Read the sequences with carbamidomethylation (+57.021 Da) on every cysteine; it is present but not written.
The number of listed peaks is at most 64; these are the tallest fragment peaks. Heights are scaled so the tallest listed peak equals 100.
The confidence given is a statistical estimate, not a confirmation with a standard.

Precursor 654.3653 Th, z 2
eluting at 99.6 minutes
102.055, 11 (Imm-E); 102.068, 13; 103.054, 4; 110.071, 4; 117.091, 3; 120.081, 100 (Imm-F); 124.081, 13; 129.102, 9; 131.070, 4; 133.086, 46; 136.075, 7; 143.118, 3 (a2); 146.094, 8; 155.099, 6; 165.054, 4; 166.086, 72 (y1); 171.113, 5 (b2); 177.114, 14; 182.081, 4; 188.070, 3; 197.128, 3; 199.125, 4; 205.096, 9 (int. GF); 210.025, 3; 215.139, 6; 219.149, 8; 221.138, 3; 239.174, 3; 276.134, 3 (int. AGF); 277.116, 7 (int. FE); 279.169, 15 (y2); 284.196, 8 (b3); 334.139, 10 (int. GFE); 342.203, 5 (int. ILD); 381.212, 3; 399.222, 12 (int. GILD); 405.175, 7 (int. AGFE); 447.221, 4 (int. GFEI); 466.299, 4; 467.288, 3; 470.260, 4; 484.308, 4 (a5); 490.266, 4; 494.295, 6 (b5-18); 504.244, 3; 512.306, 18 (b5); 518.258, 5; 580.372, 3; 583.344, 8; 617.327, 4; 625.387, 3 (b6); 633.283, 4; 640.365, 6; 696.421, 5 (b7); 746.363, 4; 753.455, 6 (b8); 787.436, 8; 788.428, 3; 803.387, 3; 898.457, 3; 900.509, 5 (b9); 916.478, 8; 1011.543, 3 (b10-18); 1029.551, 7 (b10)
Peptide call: IGILDIAGFEIF (prob. 0.50) / LGILDIAGFEIF (prob. 0.50)
Precursor neutral mass: 1306.716 Da

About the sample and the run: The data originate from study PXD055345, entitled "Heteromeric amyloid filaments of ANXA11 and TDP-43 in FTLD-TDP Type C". Material from Homo sapiens was analysed. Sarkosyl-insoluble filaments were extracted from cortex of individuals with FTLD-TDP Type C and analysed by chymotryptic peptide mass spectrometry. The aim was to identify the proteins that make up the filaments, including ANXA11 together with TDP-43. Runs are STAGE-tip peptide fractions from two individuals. Experimental condition: material: prefrontal cortex, sarkosyl-insoluble filament extract; clinical group: FTLD-TDP type C; extract: sarkosyl-insoluble, chymotrypsin digest; fraction: 5. Protease for the digest: chymotrypsin. Setup: Q Exactive Plus, HCD.